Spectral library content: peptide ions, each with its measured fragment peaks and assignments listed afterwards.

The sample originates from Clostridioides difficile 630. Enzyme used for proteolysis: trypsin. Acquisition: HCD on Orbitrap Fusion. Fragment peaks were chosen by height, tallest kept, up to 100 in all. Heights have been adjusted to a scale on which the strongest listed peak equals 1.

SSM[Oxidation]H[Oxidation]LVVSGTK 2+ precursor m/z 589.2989
(703.436,1.00) <y(7)>
(173.431,0.74)
(557.300,0.69) <p-CH4SO²⁺>
(428.749,0.69) <y(8)²⁺>
(392.212,0.52) <y(4)>
(173.450,0.45)
(491.279,0.38) <y(5)>
(475.161,0.37) <b(4)>
(856.498,0.35) <y(8)>
(147.112,0.35) <y(1)>
(305.181,0.32) <y(3)>
(247.107,0.30)
(687.314,0.30) <b(6)>
(411.162,0.28) <b(4)-CH4SO>
(548.292,0.22)
(248.161,0.19) <y(2)>
(857.486,0.17)
(447.166,0.16) <a(4)>
(786.373,0.13) <b(7)>
(591.341,0.13)
(623.317,0.13) <b(6)-CH4SO>
(688.309,0.12)
(237.099,0.11)
(552.792,0.11)
(175.071,0.11) <b(2)>
(908.265,0.11)
(939.538,0.10)
(561.291,0.10)
(595.320,0.10)
(240.097,0.09)
(275.126,0.09)
(718.076,0.08)
(169.097,0.08)
(186.875,0.08)
Probability correct: 0.90

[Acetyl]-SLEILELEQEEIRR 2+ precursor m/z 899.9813
(173.445,1.00)
(173.427,0.33)
(372.176,0.30) <b(3)>
(243.135,0.21) <b(2)>
(215.139,0.20) <a(2)>
(890.975,0.20) <p-H2O²⁺>
(885.474,0.17)
(175.119,0.17) <y(1)>
(1184.598,0.14) <y(9)-NH3>
(485.260,0.13) <b(4)>
(354.166,0.13) <b(3)-H2O>
(536.788,0.12) <y(8)²⁺>
(1297.665,0.12) <y(10)-NH3>
(884.979,0.11)
(714.897,0.11) <y(11)²⁺ isotope>
(225.122,0.10) <b(2)-H2O>
(173.416,0.10)
(942.460,0.10) <y(7)-NH3>
(714.397,0.10) <y(11)²⁺>
(1055.544,0.10) <y(8)-NH3>
(173.459,0.09)
(598.346,0.08) <b(5)>
(835.456,0.07) <y(13)²⁺>
(350.334,0.05)
(619.953,0.05)
(197.128,0.05)
(178.793,0.05)
(173.476,0.04)
Probability correct: 0.90